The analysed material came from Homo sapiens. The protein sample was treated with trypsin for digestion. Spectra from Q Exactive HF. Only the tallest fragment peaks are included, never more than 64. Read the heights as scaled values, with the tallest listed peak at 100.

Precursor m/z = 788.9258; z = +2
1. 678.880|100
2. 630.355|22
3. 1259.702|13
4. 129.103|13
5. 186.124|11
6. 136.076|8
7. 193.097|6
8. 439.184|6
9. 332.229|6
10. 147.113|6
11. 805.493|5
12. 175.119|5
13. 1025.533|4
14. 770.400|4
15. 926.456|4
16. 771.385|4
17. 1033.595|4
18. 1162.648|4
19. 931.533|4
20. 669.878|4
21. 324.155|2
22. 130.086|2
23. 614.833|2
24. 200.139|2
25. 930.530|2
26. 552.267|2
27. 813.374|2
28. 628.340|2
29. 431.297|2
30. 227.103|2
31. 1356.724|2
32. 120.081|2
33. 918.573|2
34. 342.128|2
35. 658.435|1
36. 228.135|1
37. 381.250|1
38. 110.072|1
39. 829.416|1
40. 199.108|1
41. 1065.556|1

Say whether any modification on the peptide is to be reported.
Negative.

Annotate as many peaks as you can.
147.113 -> y1 | 332.229 -> y3 | 431.297 -> y4 | 805.493 -> y7 | 918.573 -> y8 | 1033.595 -> y9 | 1162.648 -> y10 | 1259.702 -> y11 | 630.355 -> y11^2+ | 678.880 -> y12^2+ | 129.103 -> y1-H2O | 130.086 -> y1-NH3 | 669.878 -> y12-H2O^2+ | 193.097 -> a2 | 186.124 -> int(GK) | 199.108 -> int(PE-CO) | 200.139 -> int(NL-CO) | 227.103 -> int(PE) | 228.135 -> int(NL) | 324.155 -> int(PPE) | 342.128 -> int(PED) | 439.184 -> int(PPED) | 552.267 -> int(PPEDI) | 120.081 -> imm(F) | 136.076 -> imm(Y)

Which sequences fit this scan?
GYPPEDIFNLVGKK [99%]

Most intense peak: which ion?
For m/z 678.880, the assignment is y12^2+: the last 12 residues (PPEDIFNLVGKK), charge 2+.

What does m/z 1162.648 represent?
The peak at m/z 1162.648 is assigned to y10, which represents the last 10 residues (EDIFNLVGKK), charge 1+.

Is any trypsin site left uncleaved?
1 skipped, after K13.

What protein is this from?
N-acetylneuraminate-9-phosphate synthase (NANS, Q9NR45), residues 321 to 334.